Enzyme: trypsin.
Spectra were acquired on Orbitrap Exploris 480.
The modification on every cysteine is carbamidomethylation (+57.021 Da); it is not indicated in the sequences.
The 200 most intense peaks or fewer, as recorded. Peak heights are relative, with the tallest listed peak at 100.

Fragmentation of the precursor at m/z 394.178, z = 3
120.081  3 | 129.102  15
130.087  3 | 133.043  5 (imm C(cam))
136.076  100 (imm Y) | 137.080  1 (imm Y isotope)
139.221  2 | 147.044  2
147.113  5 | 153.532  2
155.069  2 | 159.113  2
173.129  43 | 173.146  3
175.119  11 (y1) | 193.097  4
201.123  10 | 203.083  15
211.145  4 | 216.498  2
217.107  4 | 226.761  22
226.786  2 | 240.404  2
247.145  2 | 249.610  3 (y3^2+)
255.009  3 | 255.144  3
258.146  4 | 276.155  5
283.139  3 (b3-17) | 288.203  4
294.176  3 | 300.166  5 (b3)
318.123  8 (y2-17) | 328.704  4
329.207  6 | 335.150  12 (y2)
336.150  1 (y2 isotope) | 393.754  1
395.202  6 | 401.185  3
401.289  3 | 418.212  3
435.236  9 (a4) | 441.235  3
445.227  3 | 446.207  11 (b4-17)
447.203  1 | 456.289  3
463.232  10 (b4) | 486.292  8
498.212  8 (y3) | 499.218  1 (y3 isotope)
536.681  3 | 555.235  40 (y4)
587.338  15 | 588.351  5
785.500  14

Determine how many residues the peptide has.
9 amino acid residues.

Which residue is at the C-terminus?
R (arginine).

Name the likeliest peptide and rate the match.
KGNYYGYCR, probability 99%

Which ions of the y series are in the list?
y1, y2, y3 and y4.

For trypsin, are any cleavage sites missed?
Cleavage did not occur after K1; the total is 1.

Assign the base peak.
The signal at m/z 136.076 corresponds to imm Y, namely the immonium ion of tyrosine.